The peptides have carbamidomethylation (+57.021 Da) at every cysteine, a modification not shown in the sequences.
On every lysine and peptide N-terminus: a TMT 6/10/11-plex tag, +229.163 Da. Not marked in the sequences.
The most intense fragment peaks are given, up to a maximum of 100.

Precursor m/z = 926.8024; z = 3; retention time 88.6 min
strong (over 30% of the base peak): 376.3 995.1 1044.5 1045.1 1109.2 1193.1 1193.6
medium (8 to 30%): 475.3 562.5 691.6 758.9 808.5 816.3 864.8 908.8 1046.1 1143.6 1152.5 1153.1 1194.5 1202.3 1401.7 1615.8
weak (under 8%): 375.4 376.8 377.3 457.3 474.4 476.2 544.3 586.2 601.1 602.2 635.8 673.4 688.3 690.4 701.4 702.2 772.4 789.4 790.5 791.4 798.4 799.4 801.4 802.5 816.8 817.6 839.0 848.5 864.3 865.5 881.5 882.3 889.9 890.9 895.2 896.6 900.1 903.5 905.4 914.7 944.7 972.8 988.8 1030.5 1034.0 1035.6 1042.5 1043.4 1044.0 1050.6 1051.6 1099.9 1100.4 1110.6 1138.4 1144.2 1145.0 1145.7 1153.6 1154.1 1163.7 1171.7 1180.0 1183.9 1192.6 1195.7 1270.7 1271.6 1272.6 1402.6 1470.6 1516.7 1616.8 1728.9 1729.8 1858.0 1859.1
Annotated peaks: 376.3: y1; 475.3: y2; 562.5: y3; 691.6: y4; 790.5: y5; 1050.6: y7; 1163.7: y8; 688.3: b4; 816.3: b5; 1042.5: b7; 1171.7: b8; 1270.7: b9; 1401.7: b10; 701.4: b10++; 1516.7: b11; 758.9: b11++; 1615.8: b12; 808.5: b12++; 1728.9: b13; 864.8: b13++; 1858.0: b14; 995.1: b15++; 1044.5: b16++; 1109.2: b17++; 1152.5: b18++; 544.3: y3-H2O; 673.4: y4-H2O; 772.4: y5-H2O; 903.5: y6-H2O; 1035.6: b16-H2O++; 1193.1: b19-H2O++; 1143.6: a8 or b18-H2O++; 1202.3: b19++ or y19-H2O++; 476.2: y2 iso1; 791.4: y5 iso1; 1043.4: b7 iso1; 1051.6: y7 iso1; 1271.6: b9 iso1; 1402.6: b10 iso1; 1616.8: b12 iso1; 1729.8: b13 iso1; 1859.1: b14 iso1
Peptide call: QQDSQPEEVMDVLEMVESVK
Est. probability: 99%
Modified residues: only the fixed ones; Calculated mass: 2777.3869 Da; Explained intensity: 71%; Species: Mus musculus; Precursor neutral mass: 2777.385 Da; Order taken from the database: Q1-S4, P6-E7

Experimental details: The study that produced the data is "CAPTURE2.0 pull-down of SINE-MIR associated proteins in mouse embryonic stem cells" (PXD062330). Origin (species): Mus musculus. Conditions of this sample: strain: embryonic stem cells; material: cells; extract: CAPTURE2.0 biotin pull-down (biotinylated dCas9 with MIR-targeting sgRNAs). The protein sample was treated with trypsin for digestion. Acquisition: CID on Orbitrap Eclipse. Fragment masses are of low resolution, good to about 0.5 m/z.